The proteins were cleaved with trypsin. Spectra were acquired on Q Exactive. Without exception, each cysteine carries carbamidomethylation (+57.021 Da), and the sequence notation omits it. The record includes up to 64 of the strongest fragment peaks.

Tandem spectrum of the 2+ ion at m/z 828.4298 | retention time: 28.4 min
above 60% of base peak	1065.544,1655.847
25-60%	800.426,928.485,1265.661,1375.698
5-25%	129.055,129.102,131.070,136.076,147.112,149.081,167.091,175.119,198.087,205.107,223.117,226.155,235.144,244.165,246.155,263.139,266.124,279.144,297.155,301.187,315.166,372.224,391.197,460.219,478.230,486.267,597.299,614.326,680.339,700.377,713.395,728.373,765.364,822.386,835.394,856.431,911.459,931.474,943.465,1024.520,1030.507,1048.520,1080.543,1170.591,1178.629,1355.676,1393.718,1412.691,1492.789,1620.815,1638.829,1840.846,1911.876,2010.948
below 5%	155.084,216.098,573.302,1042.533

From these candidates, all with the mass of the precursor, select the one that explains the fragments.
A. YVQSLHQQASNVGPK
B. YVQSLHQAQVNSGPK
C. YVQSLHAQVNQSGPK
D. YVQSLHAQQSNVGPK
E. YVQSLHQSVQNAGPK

E (YVQSLHQSVQNAGPK). Matching b and y ions: 17 for A, 17 for B, 15 for C, 15 for D and 24 for E.

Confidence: firm, 99%
Marked peaks:
129.102 y1-H2O
136.076 Imm-Y
147.112 y1
198.087 internal QS-H2O
216.098 internal QS
226.155 y2-H2O
235.144 a2
244.165 y2
263.139 b2
266.124 internal HQ
297.155 internal VQS-H2O
301.187 y3
315.166 internal VQS
372.224 y4
391.197 b3
460.219 b4-H2O
478.230 b4
486.267 y5
573.302 b5-H2O
597.299 y6-NH3
614.326 y6
700.377 a6
713.395 y7
728.373 b6
800.426 y8
856.431 b7
911.459 y9-NH3
928.485 y9
943.465 b8
1024.520 b9-H2O
1042.533 b9
1048.520 y10-NH3
1065.544 y10
1170.591 b10
1178.629 y11
1265.661 y12
1355.676 b12
1375.698 y13-H2O
1393.718 y13
1412.691 b13
1492.789 y14
1655.847 precursor